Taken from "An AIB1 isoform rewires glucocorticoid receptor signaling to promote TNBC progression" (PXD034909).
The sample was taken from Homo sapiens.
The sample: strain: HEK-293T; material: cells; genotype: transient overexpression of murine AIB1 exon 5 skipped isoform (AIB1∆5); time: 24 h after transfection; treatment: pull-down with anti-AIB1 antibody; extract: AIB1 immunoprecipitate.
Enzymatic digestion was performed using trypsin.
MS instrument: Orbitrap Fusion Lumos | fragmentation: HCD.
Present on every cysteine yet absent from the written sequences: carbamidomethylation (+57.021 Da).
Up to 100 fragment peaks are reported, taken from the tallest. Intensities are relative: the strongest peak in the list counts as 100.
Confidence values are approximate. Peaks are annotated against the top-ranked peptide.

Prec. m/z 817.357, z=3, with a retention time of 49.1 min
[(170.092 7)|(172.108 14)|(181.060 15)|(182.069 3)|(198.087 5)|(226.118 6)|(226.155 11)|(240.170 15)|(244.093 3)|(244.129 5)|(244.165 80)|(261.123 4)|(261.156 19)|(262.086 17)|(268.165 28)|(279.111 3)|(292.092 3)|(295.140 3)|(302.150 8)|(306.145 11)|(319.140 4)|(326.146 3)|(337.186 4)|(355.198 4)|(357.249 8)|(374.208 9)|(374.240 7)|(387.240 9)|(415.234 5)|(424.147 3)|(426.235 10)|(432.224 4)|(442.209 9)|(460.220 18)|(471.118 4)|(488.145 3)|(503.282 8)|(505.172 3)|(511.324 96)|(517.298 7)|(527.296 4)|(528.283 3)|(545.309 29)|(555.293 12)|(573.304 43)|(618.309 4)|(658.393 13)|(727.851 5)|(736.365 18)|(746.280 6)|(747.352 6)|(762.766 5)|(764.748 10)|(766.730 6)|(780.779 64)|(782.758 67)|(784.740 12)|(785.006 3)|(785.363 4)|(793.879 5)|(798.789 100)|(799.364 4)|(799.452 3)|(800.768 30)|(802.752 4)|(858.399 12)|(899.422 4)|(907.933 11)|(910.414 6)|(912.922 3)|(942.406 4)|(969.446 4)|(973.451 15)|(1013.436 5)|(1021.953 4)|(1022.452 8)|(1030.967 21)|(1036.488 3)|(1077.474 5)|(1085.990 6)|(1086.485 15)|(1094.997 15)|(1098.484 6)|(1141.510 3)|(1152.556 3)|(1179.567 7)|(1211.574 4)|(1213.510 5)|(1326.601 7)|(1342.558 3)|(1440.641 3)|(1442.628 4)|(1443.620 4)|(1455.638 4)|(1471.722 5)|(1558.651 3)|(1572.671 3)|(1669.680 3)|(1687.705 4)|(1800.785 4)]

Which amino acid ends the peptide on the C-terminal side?
The residue is lysine (K).

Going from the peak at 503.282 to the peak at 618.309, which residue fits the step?
The gap is 115.027, which matches aspartate (D), residue mass 115.027.

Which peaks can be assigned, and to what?
y2 261.156
y3 374.240
y4 503.282
y5 618.309
y6 747.352
y7 910.414
y9 1152.556
y11 1471.722
y11^2 736.365
y12^2 793.879
y13^2 858.399
y14^2 907.933
y15^2 973.451
y16^2 1030.967
y17^2 1094.997
b2 262.086
b4 505.172
y2-NH3 244.129
y11-NH3^2 727.851
y12-NH3^2 785.363
y14-NH3^2 899.422
y16-H2O^2 1021.953
y16-NH3^2 1022.452
y17-H2O^2 1085.990
y17-NH3^2 1086.485
b2-CH4SO 198.087
b3-CH4SO 326.146
b4-NH3 488.145

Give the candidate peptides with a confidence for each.
NM(+15.99)QDMVEDYRNKYEDEINK
Reliability: firm

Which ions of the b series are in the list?
b2 and b4.

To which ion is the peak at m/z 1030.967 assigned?
m/z 1030.967 is y16^2: the last 16 residues (DMVEDYRNKYEDEINK), charge 2+.

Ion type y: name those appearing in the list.
y2, y3, y4, y5, y6, y7, y9, y11, y12, y13, y14, y15, y16 and y17.